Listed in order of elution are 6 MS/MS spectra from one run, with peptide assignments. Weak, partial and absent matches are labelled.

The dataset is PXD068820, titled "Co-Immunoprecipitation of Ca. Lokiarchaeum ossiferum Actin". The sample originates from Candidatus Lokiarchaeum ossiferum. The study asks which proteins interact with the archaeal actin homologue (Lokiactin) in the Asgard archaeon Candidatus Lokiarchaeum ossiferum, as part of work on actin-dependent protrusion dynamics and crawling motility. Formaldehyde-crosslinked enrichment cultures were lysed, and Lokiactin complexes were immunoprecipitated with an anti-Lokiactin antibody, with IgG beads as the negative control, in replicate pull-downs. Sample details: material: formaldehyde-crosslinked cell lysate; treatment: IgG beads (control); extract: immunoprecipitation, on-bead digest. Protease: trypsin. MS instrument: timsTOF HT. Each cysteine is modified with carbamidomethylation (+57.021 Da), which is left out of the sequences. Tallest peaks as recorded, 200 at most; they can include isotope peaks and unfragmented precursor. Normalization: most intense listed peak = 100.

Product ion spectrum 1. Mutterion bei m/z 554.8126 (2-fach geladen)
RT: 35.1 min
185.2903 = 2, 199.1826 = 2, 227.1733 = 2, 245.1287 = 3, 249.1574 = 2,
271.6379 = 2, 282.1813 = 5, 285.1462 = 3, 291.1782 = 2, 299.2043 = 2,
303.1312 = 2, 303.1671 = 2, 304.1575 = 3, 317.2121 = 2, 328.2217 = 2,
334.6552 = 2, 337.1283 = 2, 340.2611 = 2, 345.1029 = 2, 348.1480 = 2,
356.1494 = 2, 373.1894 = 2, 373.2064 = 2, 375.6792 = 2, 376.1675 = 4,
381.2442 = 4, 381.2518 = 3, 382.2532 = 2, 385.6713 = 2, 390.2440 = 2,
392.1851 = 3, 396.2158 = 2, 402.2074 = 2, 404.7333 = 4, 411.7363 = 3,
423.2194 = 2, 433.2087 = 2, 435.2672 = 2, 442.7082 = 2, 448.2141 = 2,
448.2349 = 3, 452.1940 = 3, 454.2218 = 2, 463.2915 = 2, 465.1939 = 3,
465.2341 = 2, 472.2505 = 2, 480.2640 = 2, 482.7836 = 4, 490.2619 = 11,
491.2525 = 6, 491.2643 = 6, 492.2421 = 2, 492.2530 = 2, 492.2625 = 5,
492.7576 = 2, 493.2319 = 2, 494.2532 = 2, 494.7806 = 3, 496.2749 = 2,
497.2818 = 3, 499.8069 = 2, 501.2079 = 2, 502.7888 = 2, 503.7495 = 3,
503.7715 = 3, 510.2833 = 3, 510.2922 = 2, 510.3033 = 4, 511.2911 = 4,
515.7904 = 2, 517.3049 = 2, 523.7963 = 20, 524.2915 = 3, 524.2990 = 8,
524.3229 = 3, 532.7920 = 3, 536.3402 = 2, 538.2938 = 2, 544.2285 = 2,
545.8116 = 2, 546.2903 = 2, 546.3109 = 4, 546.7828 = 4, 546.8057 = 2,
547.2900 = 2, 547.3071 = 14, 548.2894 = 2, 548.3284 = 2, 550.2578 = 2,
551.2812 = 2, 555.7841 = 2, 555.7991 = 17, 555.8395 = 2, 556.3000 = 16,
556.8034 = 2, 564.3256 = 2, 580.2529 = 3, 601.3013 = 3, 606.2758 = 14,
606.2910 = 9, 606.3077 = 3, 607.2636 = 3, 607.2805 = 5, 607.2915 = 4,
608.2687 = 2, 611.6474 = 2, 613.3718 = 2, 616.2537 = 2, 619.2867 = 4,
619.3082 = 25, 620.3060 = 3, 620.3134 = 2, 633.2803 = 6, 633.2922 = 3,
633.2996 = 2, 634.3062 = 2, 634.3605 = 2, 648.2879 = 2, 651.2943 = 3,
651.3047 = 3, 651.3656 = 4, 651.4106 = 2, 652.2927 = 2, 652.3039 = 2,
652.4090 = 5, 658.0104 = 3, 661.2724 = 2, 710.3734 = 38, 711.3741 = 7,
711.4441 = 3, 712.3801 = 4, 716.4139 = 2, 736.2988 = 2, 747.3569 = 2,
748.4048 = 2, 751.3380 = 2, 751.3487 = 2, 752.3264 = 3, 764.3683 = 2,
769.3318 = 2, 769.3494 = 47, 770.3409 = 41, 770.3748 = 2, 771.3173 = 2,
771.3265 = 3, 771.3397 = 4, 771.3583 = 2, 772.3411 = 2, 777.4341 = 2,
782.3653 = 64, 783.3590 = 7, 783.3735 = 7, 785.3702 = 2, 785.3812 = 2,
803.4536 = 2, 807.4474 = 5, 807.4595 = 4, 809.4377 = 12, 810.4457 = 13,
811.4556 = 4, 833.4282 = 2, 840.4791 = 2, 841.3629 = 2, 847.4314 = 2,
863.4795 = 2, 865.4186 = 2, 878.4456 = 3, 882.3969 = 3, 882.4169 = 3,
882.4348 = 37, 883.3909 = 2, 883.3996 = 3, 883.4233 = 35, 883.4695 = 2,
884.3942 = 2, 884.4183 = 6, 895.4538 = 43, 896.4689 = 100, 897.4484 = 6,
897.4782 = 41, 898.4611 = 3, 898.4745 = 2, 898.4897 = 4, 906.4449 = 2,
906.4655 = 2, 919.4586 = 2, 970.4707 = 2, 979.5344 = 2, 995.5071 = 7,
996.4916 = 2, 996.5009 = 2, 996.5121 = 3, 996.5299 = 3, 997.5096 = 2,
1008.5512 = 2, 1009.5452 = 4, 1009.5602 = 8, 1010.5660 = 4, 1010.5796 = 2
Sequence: VLSVYTEAVK (80%)
Peaks accounted for: y8 (896.4689), y8 iso1 (897.4782), y6 (710.3734), y5 (547.3071), y7 (809.4377), y9 (1009.5602), y6 iso1 (711.3741), b3-H2O (282.1813), y8 iso2 (898.4897), y9 iso1 (1010.5660), y6 iso2 (712.3801), b4-H2O (381.2518), internal YTEA (465.1939), y8 iso2 (898.4745), y7-H2O++ (396.2158), y3-H2O (299.2043), precursor-H2O++ (545.8116), internal VYTE (493.2319), y9-H2O++ (496.2749), b4-H2O iso1 (382.2532)

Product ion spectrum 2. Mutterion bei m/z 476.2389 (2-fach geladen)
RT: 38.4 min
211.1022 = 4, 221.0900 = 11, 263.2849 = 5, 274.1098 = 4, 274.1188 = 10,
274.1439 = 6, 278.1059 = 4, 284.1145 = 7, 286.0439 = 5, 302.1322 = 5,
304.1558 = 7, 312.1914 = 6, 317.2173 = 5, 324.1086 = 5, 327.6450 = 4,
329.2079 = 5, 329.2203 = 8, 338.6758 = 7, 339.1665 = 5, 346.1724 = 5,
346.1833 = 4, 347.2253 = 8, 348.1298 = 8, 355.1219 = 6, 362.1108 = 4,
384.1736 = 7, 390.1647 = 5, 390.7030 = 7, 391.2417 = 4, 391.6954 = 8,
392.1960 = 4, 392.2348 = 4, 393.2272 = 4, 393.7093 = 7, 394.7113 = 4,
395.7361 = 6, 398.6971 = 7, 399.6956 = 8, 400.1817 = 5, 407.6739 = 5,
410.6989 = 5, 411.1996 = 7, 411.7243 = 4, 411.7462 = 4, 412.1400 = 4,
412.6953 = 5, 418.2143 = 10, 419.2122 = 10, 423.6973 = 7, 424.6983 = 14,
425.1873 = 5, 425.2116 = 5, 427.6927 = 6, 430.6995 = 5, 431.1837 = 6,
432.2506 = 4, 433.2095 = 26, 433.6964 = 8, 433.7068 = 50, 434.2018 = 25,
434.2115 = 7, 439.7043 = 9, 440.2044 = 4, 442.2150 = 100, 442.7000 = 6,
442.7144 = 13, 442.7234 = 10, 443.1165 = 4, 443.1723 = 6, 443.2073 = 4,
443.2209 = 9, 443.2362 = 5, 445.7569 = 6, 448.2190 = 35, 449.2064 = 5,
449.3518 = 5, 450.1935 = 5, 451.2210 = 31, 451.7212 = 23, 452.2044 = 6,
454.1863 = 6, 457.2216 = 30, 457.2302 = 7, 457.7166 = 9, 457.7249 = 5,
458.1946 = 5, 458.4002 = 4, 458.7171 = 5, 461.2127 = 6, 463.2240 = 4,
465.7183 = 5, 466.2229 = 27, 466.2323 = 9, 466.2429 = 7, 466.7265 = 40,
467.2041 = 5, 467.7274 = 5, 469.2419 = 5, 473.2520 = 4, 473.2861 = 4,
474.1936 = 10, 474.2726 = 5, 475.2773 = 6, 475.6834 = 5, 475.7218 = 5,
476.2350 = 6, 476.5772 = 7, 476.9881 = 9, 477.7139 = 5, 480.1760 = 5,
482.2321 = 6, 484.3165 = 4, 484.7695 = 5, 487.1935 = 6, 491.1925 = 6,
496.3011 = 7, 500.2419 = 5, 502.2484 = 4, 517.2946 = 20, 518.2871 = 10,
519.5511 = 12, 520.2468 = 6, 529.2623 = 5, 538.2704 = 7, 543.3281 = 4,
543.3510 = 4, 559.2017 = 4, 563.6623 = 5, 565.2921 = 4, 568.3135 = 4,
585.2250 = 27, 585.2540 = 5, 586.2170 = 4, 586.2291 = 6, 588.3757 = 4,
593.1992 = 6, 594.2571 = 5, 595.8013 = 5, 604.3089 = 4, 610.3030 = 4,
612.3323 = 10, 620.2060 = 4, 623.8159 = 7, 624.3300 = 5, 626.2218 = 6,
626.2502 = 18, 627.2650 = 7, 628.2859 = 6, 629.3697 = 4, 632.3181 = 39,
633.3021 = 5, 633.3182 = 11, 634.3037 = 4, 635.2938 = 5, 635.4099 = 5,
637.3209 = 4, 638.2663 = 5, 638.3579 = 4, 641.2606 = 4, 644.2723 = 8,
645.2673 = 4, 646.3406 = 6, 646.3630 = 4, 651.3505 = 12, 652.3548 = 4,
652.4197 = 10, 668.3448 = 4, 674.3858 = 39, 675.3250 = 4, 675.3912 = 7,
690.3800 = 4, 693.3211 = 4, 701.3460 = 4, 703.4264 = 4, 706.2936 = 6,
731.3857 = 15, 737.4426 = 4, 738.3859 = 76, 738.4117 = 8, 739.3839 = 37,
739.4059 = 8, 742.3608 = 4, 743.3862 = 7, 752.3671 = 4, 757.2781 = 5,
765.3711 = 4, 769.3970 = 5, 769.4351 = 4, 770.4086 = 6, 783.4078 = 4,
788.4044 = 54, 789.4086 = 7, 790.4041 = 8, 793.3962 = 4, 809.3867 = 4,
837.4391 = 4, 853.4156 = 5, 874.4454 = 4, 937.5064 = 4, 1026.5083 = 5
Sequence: no peptide assigned

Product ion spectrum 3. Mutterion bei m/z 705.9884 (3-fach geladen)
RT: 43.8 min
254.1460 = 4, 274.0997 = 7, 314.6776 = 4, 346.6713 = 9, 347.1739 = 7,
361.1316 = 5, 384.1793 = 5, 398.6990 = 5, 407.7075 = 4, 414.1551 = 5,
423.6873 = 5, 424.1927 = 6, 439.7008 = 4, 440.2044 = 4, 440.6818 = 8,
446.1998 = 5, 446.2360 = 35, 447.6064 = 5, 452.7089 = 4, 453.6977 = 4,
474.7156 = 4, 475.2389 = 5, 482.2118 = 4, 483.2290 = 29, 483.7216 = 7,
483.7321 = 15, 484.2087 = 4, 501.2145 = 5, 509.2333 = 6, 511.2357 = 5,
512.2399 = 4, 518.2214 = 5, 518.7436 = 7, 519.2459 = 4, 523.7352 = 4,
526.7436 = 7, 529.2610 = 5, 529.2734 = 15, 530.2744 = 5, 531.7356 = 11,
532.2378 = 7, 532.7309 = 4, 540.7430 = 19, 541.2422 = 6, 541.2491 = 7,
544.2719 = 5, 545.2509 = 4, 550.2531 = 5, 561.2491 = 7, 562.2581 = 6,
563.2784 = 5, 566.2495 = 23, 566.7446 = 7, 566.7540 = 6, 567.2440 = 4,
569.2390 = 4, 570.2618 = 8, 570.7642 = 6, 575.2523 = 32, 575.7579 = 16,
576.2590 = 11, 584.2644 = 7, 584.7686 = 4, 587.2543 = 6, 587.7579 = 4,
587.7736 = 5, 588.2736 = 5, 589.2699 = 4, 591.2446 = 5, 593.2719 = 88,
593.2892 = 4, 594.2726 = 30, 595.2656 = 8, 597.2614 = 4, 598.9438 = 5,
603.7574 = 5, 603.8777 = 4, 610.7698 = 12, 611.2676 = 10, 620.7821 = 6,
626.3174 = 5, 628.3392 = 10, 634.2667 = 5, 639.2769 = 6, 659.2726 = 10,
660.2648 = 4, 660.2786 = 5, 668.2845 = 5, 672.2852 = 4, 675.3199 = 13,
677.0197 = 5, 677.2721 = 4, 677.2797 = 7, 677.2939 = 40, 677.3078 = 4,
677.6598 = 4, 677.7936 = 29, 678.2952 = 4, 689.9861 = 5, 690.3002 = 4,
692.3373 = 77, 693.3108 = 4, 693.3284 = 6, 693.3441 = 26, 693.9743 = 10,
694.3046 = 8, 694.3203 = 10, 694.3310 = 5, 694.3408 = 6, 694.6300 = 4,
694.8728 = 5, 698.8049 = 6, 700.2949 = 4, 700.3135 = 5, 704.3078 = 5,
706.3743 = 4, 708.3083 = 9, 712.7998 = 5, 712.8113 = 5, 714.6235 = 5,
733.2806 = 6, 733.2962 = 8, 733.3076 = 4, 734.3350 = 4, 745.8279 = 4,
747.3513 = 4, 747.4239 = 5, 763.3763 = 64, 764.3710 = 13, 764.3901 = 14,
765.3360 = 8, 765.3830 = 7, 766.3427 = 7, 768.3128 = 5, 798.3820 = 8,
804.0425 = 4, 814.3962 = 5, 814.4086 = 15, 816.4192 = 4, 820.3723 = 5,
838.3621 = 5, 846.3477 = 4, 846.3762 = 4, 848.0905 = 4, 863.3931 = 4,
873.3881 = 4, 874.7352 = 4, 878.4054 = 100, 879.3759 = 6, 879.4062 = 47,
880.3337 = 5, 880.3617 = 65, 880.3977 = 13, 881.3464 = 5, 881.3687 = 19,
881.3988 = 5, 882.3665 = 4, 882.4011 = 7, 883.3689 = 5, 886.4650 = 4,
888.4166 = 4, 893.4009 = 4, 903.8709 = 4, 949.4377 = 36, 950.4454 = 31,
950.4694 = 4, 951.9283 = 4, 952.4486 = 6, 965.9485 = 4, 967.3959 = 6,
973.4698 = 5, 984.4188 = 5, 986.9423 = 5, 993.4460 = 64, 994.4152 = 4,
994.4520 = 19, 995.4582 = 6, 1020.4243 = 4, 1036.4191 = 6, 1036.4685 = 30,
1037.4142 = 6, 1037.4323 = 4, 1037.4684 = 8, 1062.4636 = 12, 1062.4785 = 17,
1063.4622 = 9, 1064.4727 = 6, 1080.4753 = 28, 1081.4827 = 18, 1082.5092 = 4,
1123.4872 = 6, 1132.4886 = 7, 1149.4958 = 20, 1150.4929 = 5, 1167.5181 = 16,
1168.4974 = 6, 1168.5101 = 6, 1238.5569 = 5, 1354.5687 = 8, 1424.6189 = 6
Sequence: unidentified

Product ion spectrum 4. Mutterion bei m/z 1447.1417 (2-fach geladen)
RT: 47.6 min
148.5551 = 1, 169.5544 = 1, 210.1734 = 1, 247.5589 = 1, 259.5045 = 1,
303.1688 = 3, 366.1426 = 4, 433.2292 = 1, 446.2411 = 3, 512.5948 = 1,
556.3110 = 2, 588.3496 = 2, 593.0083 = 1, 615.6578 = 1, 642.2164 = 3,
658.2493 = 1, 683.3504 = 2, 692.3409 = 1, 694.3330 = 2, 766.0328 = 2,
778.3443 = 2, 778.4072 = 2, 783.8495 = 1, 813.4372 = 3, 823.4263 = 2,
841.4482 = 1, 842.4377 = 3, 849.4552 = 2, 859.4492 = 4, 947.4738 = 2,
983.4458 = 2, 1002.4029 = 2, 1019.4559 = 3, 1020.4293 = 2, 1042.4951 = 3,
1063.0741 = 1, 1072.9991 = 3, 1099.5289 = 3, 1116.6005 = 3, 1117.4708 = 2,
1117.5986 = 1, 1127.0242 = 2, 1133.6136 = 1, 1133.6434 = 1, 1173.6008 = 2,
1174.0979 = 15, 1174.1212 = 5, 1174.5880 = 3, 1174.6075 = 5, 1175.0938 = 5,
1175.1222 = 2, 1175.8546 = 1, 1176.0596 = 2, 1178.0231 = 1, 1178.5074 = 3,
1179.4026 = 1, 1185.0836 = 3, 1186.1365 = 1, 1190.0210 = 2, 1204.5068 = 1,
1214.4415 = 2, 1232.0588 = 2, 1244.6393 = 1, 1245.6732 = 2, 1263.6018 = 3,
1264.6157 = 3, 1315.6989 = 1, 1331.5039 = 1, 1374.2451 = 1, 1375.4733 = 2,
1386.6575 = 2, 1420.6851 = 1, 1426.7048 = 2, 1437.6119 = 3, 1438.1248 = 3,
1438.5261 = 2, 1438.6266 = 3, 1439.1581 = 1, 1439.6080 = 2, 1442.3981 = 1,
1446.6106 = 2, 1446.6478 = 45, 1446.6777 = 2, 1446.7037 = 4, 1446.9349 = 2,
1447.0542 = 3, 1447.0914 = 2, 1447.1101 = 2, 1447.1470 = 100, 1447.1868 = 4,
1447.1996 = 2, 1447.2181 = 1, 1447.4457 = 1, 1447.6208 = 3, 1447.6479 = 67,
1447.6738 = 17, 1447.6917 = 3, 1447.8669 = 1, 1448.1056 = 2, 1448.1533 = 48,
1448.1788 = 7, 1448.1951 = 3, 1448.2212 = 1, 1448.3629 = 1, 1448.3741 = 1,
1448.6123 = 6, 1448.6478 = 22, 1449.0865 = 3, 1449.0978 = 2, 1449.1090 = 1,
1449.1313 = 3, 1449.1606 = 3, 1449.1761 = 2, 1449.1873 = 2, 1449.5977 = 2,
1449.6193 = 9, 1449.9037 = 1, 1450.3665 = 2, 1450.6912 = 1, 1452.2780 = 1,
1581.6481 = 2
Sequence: none found

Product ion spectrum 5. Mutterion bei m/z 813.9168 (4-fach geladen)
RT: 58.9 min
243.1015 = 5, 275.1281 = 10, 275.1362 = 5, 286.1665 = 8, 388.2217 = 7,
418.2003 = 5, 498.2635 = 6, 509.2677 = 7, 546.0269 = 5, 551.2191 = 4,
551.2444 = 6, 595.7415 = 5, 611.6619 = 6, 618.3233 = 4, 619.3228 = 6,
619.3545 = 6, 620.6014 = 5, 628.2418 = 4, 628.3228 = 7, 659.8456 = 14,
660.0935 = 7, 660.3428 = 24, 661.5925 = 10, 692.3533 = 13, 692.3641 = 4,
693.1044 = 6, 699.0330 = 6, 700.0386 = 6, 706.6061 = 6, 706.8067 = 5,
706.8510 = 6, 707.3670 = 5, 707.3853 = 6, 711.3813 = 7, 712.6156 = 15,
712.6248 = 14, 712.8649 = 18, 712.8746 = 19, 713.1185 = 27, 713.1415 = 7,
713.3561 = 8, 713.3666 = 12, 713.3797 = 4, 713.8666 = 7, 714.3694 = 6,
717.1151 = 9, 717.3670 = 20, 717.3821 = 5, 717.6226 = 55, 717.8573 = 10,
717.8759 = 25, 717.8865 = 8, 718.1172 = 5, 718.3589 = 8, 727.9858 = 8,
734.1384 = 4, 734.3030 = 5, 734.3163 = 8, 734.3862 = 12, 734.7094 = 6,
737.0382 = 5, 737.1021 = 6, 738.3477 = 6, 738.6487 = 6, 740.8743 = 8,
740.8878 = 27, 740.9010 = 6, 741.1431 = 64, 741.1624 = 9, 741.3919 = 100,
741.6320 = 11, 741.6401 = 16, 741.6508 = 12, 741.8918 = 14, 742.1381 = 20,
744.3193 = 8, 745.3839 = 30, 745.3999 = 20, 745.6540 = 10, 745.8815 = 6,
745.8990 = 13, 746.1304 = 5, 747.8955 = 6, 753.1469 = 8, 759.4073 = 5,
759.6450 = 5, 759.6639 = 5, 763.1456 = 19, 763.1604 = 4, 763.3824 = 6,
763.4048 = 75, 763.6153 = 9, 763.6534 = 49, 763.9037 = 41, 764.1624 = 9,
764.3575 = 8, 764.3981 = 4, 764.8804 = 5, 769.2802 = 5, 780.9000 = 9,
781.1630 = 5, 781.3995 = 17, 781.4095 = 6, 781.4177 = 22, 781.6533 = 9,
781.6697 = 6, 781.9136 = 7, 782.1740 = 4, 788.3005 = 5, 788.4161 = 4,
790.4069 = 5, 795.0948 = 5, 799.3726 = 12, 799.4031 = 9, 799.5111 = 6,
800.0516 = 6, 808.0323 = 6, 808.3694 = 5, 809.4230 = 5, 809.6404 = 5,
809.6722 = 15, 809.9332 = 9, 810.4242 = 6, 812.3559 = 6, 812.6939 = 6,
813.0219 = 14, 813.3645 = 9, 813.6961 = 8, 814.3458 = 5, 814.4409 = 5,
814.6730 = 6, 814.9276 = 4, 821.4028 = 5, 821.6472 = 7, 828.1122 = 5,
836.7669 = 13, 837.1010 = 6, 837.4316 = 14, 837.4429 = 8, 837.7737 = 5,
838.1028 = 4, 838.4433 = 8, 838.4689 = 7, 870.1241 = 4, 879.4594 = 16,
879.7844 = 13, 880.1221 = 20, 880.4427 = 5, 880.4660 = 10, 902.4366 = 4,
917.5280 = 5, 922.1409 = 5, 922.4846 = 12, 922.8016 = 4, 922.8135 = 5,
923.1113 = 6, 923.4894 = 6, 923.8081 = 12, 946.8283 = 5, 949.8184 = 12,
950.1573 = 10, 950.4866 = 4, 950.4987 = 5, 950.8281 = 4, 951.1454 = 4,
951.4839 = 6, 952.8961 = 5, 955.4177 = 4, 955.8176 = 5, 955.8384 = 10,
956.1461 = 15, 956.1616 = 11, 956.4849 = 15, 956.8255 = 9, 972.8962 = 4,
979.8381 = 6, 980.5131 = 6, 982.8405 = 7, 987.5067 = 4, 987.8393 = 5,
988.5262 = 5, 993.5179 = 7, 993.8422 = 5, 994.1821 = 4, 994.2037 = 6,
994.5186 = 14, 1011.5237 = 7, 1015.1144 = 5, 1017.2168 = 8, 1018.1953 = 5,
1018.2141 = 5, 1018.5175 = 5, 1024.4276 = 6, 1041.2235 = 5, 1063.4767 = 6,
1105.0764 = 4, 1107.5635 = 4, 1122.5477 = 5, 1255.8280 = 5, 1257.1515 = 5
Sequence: no peptide assigned

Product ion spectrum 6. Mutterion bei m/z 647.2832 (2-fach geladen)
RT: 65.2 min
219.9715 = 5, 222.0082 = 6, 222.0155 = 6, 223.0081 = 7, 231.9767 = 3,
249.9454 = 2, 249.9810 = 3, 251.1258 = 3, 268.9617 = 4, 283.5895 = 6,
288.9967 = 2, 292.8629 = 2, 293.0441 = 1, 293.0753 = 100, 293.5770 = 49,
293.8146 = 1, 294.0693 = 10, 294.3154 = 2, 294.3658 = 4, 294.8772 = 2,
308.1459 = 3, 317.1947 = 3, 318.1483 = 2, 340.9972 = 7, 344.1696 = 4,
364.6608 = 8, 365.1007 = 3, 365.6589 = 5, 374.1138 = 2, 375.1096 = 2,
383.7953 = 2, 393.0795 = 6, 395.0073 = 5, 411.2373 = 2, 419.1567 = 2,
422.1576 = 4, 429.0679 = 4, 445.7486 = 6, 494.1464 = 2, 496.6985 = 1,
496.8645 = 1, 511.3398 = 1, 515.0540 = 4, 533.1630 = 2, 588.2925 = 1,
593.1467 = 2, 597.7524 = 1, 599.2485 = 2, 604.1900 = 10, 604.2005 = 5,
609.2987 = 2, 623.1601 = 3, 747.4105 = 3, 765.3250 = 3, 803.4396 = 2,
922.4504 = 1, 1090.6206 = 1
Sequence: unassigned